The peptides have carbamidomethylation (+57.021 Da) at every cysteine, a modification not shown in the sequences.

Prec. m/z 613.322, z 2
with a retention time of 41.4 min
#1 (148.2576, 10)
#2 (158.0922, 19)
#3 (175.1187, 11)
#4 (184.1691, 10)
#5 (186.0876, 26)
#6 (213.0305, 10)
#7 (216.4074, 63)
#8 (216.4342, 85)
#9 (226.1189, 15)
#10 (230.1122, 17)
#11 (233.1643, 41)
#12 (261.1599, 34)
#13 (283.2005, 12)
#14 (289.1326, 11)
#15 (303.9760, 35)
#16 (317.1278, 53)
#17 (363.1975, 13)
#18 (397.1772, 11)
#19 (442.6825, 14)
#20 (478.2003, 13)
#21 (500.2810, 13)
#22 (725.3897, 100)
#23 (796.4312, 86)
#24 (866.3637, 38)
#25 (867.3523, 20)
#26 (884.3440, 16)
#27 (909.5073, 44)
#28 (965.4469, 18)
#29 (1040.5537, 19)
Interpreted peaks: 175.12 (y1+), 500.28 (y4+), 725.39 (y6+), 363.20 (y6++), 796.43 (y7+), 909.51 (y8+), 1040.55 (y9+), 186.09 (b2+), 317.13 (b3+), 158.09 (a2+), 289.13 (a3+), 226.12 (int(PQ))
Leading candidate: NAMIAPQPEVR
Estimated confidence: confident, 99%
Matched intensity: 48%
Bonds covered: 6 of 10
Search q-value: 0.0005
Source protein: Retinoid isomerohydrolase (rpe65a, Q6PBW5)
Observed mass: 1224.629 Da

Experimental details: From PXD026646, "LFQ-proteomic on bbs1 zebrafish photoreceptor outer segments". Sample origin: Danio rerio. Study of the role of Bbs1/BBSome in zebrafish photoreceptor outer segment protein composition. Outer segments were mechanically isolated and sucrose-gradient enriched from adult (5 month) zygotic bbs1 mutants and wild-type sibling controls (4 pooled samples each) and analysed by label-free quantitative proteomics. Sample details: material: photoreceptor outer segments (retina); genotype: wild type sibling; time: adult, 5 months; extract: sucrose gradient enriched outer segments. Protease used: trypsin. Acquisition: HCD on Q Exactive HF.